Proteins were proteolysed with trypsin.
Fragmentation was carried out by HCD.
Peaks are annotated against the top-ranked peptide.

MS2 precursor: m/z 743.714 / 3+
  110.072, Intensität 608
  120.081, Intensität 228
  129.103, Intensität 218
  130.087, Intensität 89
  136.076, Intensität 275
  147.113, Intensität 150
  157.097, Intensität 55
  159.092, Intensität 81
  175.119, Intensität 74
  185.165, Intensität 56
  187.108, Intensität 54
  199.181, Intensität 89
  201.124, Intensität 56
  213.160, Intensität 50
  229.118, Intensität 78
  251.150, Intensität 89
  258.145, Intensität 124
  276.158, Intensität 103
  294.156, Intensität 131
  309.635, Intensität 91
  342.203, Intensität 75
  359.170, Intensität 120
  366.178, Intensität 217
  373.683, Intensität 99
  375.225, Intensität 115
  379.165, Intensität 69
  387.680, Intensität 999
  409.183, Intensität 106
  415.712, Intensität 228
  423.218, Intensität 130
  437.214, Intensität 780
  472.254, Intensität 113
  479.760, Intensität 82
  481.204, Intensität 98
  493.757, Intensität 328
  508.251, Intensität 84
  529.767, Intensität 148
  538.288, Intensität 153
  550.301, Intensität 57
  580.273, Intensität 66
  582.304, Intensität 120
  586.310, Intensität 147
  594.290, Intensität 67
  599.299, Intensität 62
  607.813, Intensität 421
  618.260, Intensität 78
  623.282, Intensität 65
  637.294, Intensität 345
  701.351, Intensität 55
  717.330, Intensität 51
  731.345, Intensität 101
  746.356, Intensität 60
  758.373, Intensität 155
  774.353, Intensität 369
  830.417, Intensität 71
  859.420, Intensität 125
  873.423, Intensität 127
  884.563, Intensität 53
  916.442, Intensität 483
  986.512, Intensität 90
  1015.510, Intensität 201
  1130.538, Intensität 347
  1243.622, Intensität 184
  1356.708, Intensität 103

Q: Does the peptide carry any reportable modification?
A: Yes; carbamylation on the N-terminus.

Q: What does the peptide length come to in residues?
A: 19 residues.

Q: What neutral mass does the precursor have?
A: 2228.120 Da = 3 × (m/z − 1.00728).

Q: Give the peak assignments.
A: 110.07 imm H; 129.10 a1; 130.09 y1-NH3; 136.08 imm Y; 147.11 y1; 157.10 b1; 185.17 internal VL-CO; 201.12 internal VE-CO; 213.16 internal VL; 229.12 internal VE; 258.15 y2-H2O; 276.16 y2; 294.16 b2; 342.20 internal LID; 366.18 internal VEH; 375.23 y3; 379.17 internal GTGY; 387.68 b6(2+); 409.18 b3; 437.21 b7(2+); 481.20 internal HDVE; 493.76 b8(2+); 508.25 b4; 538.29 y4; 550.30 b9(2+); 607.81 b10(2+); 637.29 b5; 701.35 y5; 746.36 a6; 758.37 y6; 774.35 b6; 859.42 y7; 873.42 b7; 916.44 y8; 986.51 b8; 1015.51 y9; 1130.54 y10; 1243.62 y11; 1356.71 y12

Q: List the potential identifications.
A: [+43.0058]-LHDVEHVLIDVGTGYYVEK
Conf.: 99%

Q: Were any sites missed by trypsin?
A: The peptide contains none.

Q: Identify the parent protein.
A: Prefoldin subunit 5 (PFDN5, Q99471), residues 76 to 94.

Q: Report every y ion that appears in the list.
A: y1, y2, y3, y4, y5, y6, y7, y8, y9, y10, y11 and y12.